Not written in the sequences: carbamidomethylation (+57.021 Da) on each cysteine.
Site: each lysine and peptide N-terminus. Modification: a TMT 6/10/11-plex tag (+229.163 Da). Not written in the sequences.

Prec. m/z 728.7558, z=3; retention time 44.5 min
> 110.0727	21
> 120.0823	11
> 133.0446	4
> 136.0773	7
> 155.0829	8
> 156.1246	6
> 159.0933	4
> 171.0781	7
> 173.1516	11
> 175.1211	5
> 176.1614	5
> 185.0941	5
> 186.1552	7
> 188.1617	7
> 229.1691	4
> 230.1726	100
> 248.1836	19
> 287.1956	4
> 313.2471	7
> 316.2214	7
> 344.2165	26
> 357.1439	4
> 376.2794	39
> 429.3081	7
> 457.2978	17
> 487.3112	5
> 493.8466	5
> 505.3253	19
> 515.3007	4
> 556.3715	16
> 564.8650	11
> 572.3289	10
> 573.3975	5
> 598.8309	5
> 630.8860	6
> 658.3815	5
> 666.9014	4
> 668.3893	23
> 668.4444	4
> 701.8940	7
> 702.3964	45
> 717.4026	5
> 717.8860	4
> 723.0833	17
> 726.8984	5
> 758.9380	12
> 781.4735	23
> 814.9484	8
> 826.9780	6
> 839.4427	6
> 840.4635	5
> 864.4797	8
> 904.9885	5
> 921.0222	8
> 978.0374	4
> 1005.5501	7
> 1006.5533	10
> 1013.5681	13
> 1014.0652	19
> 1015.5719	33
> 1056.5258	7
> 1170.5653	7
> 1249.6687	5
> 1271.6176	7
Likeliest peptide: NLVKTNCDLYEK
Probability correct: 0.99
Precursor error: +10.4 ppm | Intensity explained: 59% | Bonds covered: 10 of 11 | Neutral mass: 2183.246 Da
Annotated peaks:
133.04  imm. C(cam)
136.08  imm. Y
230.17  intact tag
316.22  a1
344.22  b1
376.28  y1
429.31  a2
457.30  b2
487.31  y2-H2O
505.33  y2
556.37  b3
564.87  b6 2+
668.39  y3
702.40  b8 2+
723.08  prec-NH3 3+
758.94  b9 2+
781.47  y4
814.95  y9 2+
840.46  b10 2+
864.48  y10 2+
904.99  b11 2+
921.02  y11 2+
1056.53  y6
1170.57  y7
1271.62  y8

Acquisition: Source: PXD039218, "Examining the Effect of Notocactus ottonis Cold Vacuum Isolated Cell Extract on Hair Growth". Sample details: organism: Mus musculus; material: skin; treatment: vehicle (propylene glycol, ethanol, water); time: 1 week; fraction: 4. Digestion: trypsin. Acquisition: HCD on Q Exactive.